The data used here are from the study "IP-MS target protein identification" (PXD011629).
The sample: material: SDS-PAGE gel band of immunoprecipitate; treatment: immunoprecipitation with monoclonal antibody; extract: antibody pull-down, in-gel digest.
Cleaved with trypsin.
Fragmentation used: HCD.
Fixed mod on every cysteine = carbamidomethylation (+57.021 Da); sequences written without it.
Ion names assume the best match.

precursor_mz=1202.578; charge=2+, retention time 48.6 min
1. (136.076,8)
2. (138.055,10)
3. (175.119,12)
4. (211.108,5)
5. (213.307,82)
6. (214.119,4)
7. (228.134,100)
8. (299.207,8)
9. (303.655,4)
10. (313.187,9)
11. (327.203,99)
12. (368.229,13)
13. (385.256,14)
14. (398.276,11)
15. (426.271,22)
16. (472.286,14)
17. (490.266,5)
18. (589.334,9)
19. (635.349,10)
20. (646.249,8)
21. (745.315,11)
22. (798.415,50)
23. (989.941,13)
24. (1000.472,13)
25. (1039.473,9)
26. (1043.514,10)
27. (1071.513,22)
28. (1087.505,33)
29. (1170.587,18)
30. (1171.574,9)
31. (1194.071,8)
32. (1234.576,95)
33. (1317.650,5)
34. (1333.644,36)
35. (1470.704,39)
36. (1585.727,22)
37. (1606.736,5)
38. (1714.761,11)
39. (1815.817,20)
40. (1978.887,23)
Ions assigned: 136.076 imm(Y) | 175.119 y1 | 211.108 b2-17 | 214.119 internal NV | 228.134 b2 | 299.207 a3 | 313.187 internal NVV | 327.203 b3 | 368.229 y3-17 | 385.256 y3 | 398.276 a4 | 426.271 b4 | 472.286 y4 | 589.334 b5 | 635.349 y5 | 798.415 y6 | 989.941 y16^2 | 1000.472 y8 | 1039.473 y17^2 | 1043.514 a9 | 1071.513 b9 | 1087.505 y9 | 1170.587 b10 | 1194.071 parent-17^2 | 1234.576 y10 | 1317.650 b11 | 1333.644 y11 | 1470.704 y12 | 1585.727 y13 | 1606.736 b14 | 1714.761 y14 | 1815.817 y15 | 1978.887 y16
Match: LNVVYTEDHVFSSDYYSPLR
Match probability: 0.99
Chemical formula: C110H158N26O35 | Explained intensity: 86% | Backbone bonds with an ion: 16 of 19 | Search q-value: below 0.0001 | Source protein: Ras GTPase-activating protein 3 (RASA3, Q14644) | Measured neutral mass: 2403.141 Da